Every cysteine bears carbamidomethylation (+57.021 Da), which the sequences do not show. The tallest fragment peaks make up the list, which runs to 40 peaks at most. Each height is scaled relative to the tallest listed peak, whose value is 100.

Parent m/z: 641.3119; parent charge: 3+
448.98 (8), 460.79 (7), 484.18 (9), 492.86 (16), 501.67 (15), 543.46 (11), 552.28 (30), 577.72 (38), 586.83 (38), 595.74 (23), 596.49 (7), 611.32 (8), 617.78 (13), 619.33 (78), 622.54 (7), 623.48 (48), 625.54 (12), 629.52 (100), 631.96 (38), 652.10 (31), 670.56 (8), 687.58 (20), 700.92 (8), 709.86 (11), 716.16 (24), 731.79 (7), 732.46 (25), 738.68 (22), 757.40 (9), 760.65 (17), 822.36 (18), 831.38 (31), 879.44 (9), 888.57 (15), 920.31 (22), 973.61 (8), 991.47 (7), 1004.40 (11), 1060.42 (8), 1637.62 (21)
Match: NRAEAGASSSATSIN[Deamidated]GSVNK [fairly high]
Molecular formula: C75H128N26O33
Calculated mass: 1920.9137 Da
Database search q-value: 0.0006
Source protein: Uncharacterized protein (NPIL_72661, A0A8X6MMH5)
Location: 517-536
Protein's organism: Nephila pilipes
Neutral mass: 1920.914 Da
Order not fixed by the main ion series: N1-A7, S17-V18
Annotated peaks: y9(2+) at 460.79, b11-18(2+) at 492.86, b11(2+) at 501.67, b12-18(2+) at 543.46, b12(2+) at 552.28, b13-18(2+) at 586.83, b13(2+) at 595.74, y13-18(2+) at 617.78, y6 at 619.33, b14(2+) at 652.10, b7 at 670.56, b15-18(2+) at 700.92, b15(2+) at 709.86, y7 at 732.46, b16(2+) at 738.68, b8 at 757.40, b18-18(2+) at 822.36, b18(2+) at 831.38, b19-18(2+) at 879.44, b19(2+) at 888.57, y9 at 920.31, y10-18 at 973.61, y10 at 991.47, y11-18 at 1060.42

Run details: The biological material was derived from Nephila pilipes. Proteins were subjected to digestion with trypsin. These spectra were measured on LTQ Orbitrap. Fragment tolerance: 0.5 m/z.